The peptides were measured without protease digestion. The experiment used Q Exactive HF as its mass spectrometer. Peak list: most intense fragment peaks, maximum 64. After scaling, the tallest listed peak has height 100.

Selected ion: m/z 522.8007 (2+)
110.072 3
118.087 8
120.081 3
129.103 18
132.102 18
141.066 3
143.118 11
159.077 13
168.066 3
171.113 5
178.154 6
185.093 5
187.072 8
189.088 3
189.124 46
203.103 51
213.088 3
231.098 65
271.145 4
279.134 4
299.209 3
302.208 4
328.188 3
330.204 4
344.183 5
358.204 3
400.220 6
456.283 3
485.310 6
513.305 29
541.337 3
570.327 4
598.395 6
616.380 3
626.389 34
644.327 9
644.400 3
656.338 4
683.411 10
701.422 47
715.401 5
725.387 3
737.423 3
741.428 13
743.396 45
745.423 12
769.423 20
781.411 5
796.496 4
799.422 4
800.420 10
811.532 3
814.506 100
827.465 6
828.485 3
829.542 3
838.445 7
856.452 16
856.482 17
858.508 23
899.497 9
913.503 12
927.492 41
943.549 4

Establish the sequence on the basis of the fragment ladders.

The precursor at m/z 522.8007 with charge 2+ has a neutral mass of 1043.587 Da.

y-ion ladder, read starting at the C-terminus, from H2O plus a proton (19.018):
y1 132.102: +113.084 = L/I
y2 189.124: +57.022 = G
y3 302.208: +113.084 = L/I
y(n) 644.400: +342.192 = a gap, perhaps R + W
y(n) 701.422: +57.022 = G
y(n) 814.506: +113.084 = L/I
y(n) 943.549: +129.043 = E
What remains between the final y ion and the whole peptide (MH+)? 101.05 = T

b ladder from the N-terminus, baseline proton = 1.007:
b2 231.098: +230.091 = a gap, perhaps E + T, or M + V
b3 344.183: +113.085 = L/I
b(n) 644.327: +300.144 = a gap (residues unknown)
b(n) 743.396: +99.069 = V
b(n) 856.482: +113.086 = L/I
b(n) 913.503: +57.021 = G
MH+ - H2O - last b ion: 113.08 = L/I

From b 644.327, y 644.400 and the neutral mass: 243.13 = a gap, perhaps D + K, or R + S

So far the sequence reads TELG[243.13 Da]VLGL, with masses in place of the unread parts. Leu and Ile weigh the same, so both are written L.

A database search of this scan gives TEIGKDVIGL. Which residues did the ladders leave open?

Gap 243.13 -> KD (243.122)
Total: 1043.586 Da calculated, 1043.587 Da from the precursor.

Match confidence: very high
Peak annotations: 132.10 = y1, 189.12 = y2, 302.21 = y3, 644.40 = y6, 701.42 = y7, 814.51 = y8, 943.55 = y9, 231.10 = b2, 344.18 = b3, 644.33 = b6, 743.40 = b7, 856.48 = b8, 913.50 = b9, 171.11 = y2-H2O, 626.39 = y6-H2O, 683.41 = y7-H2O, 796.50 = y8-H2O, 213.09 = b2-H2O, 725.39 = b7-H2O, 203.10 = a2, 715.40 = a7, 828.49 = a8, 299.21 = IGK internal, 328.19 = DVI internal, 400.22 = GKDV internal, 456.28 = KDVI internal